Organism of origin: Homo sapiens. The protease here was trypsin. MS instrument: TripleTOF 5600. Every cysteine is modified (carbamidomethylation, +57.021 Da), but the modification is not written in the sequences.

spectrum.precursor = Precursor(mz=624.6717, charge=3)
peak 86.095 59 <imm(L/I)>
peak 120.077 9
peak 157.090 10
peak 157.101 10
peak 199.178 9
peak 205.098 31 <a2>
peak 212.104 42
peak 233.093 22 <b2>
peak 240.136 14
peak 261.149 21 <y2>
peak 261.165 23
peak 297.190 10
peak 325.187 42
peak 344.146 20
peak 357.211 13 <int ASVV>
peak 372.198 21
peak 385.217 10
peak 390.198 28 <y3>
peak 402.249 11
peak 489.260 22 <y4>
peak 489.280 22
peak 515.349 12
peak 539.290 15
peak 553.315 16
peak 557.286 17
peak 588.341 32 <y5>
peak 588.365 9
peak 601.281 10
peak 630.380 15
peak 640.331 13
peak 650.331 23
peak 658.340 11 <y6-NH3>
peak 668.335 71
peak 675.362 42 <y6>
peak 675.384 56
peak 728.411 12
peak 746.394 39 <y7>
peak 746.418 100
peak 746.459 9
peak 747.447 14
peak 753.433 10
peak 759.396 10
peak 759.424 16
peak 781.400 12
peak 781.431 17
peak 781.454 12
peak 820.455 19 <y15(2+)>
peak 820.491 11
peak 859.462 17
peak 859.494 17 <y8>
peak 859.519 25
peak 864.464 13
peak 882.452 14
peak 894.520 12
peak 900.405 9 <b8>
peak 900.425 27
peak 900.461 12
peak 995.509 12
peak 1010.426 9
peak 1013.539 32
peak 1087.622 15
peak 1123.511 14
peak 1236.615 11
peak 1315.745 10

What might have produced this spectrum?
TMPNILDDIIASVVENK [firm]

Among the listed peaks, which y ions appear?
y2, y3, y4, y5, y6, y7, y8 and y15.

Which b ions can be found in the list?
b2 and b8.